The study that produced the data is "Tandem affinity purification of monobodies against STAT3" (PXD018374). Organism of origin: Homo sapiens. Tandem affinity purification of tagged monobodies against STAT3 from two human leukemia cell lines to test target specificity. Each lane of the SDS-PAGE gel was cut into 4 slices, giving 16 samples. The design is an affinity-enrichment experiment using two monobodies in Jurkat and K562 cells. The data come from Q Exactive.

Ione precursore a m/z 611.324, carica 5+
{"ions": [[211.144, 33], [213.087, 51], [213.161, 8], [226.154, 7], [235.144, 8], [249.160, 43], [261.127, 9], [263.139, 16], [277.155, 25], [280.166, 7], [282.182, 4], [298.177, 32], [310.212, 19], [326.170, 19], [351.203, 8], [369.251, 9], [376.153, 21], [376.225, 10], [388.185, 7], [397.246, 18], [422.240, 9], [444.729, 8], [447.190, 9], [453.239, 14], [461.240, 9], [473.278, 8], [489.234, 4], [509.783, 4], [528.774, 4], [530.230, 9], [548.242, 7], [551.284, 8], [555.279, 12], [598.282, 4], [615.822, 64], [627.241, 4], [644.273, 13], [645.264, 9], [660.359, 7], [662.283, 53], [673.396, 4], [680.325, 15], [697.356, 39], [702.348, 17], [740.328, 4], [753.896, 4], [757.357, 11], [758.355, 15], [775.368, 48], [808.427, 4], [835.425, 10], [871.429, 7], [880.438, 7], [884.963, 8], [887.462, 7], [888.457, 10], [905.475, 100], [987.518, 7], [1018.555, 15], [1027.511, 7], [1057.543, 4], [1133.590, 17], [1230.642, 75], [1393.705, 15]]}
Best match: IM[Oxidation]DATNILVSPLVYLYPDIPKEEAFGK (firm, 99%)
Modified residues: oxidation on M2 | Theoretical neutral mass: 3051.5879 Da | Cleavages seen: 22 of 26 | From protein: Signal transducer and activator of transcription 3 (STAT3, P40763) | Protein positions: 659-685 | Order taken from the database: I1-M2, P11-L12, F25-K27
Fragment matches: {"PL internal": 211.144, "PD internal": 213.087, "LV internal": 213.161, "PK internal": 226.154, "VY-28 internal": 235.144, "YL-28 internal": 249.160, "b2": 261.127, "VY internal": 263.139, "YL internal": 277.155, "SPL-18 internal": 280.166, "SPL internal": 298.177, "PLV internal": 310.212, "PDI internal": 326.170, "y3": 351.203, "b3": 376.153, "LVY internal": 376.225, "LVSP internal": 397.246, "y4": 422.240, "y8-17(2+)": 444.729, "b4": 447.190, "y8(2+)": 453.239, "PLVY internal": 473.278, "LYPD internal": 489.234, "y9(2+)": 509.783, "b5-18": 530.230, "b5": 548.242, "y5": 551.284, "PKEEA internal": 555.279, "b6-64": 598.282, "y11(2+)": 615.822, "b6-18": 644.273, "b6-17": 645.264, "y17(3+)": 660.359, "b6": 662.283, "y6": 680.325, "y12(2+)": 697.356, "PKEEAF internal": 702.348, "y13(2+)": 753.896, "b7-18": 757.357, "b7": 775.368, "y7": 808.427, "y14(2+)": 835.425, "b8-17": 871.429, "y15(2+)": 884.963, "y8-18": 887.462, "b8": 888.457, "y8": 905.475, "b9": 987.518, "y9": 1018.555, "y10": 1133.590, "y11": 1230.642, "y12": 1393.705}